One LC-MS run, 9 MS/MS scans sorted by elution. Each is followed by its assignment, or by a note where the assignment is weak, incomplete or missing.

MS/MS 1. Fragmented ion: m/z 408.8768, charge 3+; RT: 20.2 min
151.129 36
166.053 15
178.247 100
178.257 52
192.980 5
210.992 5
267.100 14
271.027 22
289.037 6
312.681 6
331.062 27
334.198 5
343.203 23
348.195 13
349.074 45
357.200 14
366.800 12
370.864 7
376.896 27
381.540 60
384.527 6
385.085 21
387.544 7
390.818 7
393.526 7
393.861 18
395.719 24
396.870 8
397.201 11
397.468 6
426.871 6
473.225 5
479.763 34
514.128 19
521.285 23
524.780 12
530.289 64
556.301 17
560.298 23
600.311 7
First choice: no confident match

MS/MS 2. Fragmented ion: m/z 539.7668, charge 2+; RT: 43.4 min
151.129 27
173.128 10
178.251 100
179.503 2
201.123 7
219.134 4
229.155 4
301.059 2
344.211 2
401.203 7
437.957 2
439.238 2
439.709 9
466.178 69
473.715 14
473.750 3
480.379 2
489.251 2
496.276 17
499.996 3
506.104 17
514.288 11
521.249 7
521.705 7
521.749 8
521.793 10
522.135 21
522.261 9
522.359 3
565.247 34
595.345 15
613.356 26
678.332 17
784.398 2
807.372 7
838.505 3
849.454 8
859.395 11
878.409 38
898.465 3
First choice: none found

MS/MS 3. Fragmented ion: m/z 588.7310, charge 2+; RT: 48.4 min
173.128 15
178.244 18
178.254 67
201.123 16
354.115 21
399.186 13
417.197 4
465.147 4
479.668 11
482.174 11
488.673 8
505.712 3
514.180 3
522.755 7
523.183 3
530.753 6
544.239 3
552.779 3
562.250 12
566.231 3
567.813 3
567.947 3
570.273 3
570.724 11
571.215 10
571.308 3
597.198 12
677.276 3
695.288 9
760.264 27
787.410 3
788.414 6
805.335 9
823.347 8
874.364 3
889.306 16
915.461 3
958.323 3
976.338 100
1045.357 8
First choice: SLSEFM[Oxidation]DNMS (prob. 45%) or SLSEFMDNM[Oxidation]S (prob. 40%)
The doubt is over which residue is modified.
Peak labels for the first candidate:
  173.128 a2
  201.123 b2
  399.186 b4-H2O
  417.197 b4
  760.264 y6
  889.306 y7
  958.323 y8-H2O
  976.338 y8

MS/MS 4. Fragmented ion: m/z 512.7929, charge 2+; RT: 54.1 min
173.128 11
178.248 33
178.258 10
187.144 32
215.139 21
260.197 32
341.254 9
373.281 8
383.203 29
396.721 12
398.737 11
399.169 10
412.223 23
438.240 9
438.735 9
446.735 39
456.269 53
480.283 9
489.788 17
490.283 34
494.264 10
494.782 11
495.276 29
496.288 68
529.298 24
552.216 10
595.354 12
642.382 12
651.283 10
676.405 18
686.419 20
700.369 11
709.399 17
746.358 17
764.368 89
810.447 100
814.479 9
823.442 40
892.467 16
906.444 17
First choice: TLTNVIHNL (prob. 99%)
Peak labels:
  187.144 a2
  215.139 b2
  383.203 y3
  396.721 y7-H2O 2+
  412.223 b4-H2O
  438.240 b8-H2O 2+
  438.735 b8-NH3 2+
  496.288 y4
  529.298 b5
  595.354 y5
  642.382 b6
  709.399 y6
  810.447 y7

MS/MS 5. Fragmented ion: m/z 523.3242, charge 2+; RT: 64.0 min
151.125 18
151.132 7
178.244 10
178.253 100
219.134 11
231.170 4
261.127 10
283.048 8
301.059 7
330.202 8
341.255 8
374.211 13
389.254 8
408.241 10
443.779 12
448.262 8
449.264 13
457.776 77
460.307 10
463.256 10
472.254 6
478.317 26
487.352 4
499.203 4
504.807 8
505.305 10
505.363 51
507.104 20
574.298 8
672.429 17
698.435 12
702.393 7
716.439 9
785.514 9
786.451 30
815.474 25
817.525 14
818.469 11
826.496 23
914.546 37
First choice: LM[Oxidation]ITRAIVL (prob. 95%)
Peak labels:
  231.170 y2
  261.127 b2
  374.211 b3
  408.241 b7 2+
  449.264 b8-NH3 2+
  457.776 b8 2+
  672.429 y6
  702.393 b6
  785.514 y7
  815.474 b7
  914.546 b8

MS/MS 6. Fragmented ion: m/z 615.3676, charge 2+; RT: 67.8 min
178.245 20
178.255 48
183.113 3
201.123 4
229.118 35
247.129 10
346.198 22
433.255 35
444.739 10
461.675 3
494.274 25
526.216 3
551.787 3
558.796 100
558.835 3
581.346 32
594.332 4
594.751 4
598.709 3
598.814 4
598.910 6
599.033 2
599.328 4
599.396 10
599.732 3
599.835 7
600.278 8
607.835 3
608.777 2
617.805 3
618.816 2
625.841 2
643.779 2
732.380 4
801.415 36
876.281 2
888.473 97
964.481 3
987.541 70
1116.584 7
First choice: unassigned

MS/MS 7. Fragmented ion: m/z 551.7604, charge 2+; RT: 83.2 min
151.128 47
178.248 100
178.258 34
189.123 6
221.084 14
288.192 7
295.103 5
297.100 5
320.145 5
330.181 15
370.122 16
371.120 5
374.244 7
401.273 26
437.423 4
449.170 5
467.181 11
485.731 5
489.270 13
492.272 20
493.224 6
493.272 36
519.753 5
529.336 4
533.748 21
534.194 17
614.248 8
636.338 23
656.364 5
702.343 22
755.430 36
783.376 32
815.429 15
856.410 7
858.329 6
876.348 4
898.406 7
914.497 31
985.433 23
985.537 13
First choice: ILFDFM[Oxidation]DSV (prob. 99%)
Peak labels:
  320.145 y3
  374.244 b3
  449.170 y4-H2O
  467.181 y4
  489.270 b4
  614.248 y5
  636.338 b5
  783.376 b6
  858.329 y7-H2O
  876.348 y7
  898.406 b7
  985.433 b8

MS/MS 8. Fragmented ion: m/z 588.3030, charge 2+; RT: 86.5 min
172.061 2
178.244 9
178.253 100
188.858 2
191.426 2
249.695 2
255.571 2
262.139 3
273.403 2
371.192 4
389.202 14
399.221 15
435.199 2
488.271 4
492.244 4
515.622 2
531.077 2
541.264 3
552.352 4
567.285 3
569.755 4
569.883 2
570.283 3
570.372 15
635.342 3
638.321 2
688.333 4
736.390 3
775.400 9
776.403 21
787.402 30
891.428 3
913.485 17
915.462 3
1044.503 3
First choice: YYLTFVQEL (prob. 99%)
Peak labels:
  371.192 y3-H2O
  389.202 y3
  488.271 y4
  541.264 b4
  635.342 y5
  688.333 b5
  736.390 y6
  787.402 b6
  915.462 b7
  1044.503 b8

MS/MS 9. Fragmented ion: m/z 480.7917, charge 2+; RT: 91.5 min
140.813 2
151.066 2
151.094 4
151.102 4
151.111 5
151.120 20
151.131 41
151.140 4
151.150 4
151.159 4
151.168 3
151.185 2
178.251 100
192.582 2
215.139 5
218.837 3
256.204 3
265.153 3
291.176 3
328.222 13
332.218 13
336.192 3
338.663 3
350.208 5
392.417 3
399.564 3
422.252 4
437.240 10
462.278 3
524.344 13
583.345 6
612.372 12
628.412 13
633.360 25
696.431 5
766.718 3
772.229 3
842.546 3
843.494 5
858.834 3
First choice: TLLPASLFV (prob. 99%)
Peak labels:
  215.139 b2
  265.153 y2
  328.222 b3
  583.345 b6
  633.360 y6
  696.431 b7
  843.494 b8

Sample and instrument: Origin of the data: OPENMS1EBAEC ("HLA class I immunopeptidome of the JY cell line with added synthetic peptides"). The sample was sourced from Homo sapiens. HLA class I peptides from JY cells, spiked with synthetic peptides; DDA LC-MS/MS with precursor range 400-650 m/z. Recorded for this sample: strain: JY cell line. Sample preparation did not include digestion with a protease. Fragmentation | CID.